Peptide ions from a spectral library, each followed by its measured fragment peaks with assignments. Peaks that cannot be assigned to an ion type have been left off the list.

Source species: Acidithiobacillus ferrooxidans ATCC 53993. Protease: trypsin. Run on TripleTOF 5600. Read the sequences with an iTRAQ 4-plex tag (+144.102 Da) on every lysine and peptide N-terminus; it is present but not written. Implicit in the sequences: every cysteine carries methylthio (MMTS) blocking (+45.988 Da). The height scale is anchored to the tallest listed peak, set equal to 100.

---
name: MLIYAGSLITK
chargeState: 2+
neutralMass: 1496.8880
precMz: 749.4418
masses: [136.075,145.110,240.135,248.154,258.145,276.149,291.214,329.180,361.240,389.234,392.261,474.317,502.314,505.345,665.377,705.471,762.478,793.439,833.521,852.469,862.461,880.479,975.536,978.559,996.576,1106.633,1109.656,1222.746,1497.880]
heights: [7,39,6,24,7,77,58,13,17,100,93,33,91,45,35,15,66,15,55,6,13,15,8,7,99,6,34,31,64]
ann: ["imm(Y)","whole tag","internal-GSL-H2O","a1","internal-GSL","b1","y1","internal-AGSL","a2","b2","y2","a3","b3","y3","b4","y5","y6","b6","y7","a7","b7-H2O","b7","b8-H2O","y8-H2O","y8","b9","y9","y10","precursor"]
Conf.: 99%